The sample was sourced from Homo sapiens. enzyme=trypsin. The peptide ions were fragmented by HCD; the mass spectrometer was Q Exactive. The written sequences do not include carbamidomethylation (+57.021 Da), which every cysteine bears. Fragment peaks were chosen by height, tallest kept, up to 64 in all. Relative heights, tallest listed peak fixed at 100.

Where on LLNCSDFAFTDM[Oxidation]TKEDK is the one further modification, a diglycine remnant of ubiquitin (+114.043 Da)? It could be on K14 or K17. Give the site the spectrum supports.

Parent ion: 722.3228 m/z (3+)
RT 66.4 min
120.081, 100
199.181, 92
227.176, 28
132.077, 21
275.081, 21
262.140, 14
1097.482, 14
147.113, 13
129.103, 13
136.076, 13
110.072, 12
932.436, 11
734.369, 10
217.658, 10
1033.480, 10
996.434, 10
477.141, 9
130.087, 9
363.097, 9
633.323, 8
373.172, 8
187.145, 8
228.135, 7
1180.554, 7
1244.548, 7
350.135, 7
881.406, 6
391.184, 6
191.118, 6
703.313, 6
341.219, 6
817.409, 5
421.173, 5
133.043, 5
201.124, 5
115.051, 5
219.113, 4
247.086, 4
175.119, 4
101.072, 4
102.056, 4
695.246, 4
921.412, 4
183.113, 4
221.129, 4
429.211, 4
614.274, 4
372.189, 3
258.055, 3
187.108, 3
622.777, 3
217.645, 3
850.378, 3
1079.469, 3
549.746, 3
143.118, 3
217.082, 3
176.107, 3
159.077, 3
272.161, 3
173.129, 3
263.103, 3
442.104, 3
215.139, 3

The site is K14, that is, LLNCSDFAFTDM[Oxidation]TK[GG]EDK. Compatible with y1 at 147.113, y2 at 262.140 and y3 at 391.184: K14. Not compatible: K17.

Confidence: almost certain
Peaks accounted for:
* 102.056 = imm E
* 120.081 = imm F
* 129.103 = y1-H2O
* 130.087 = y1-NH3
* 133.043 = imm C(cam)
* 147.113 = y1
* 191.118 = internal-FA-CO
* 199.181 = a2
* 217.082 = internal-TD
* 219.113 = internal-FA
* 227.176 = b2
* 228.135 = internal-LN
* 247.086 = internal-NC-CO
* 262.140 = y2
* 263.103 = internal-DF
* 275.081 = internal-NC
* 341.219 = b3
* 350.135 = internal-SDF
* 363.097 = internal-CSD
* 372.189 = internal-K[GG]E
* 373.172 = y3-H2O
* 391.184 = y3
* 421.173 = internal-SDFA
* 477.141 = internal-NCSD
* 622.777 = y9++
* 633.323 = y4
* 703.313 = b6
* 734.369 = y5
* 817.409 = y6-CH4SO
* 850.378 = b7
* 881.406 = y6
* 921.412 = b8
* 932.436 = y7-CH4SO
* 996.434 = y7
* 1033.480 = y8-CH4SO
* 1079.469 = y8-H2O
* 1097.482 = y8
* 1180.554 = y9-CH4SO
* 1244.548 = y9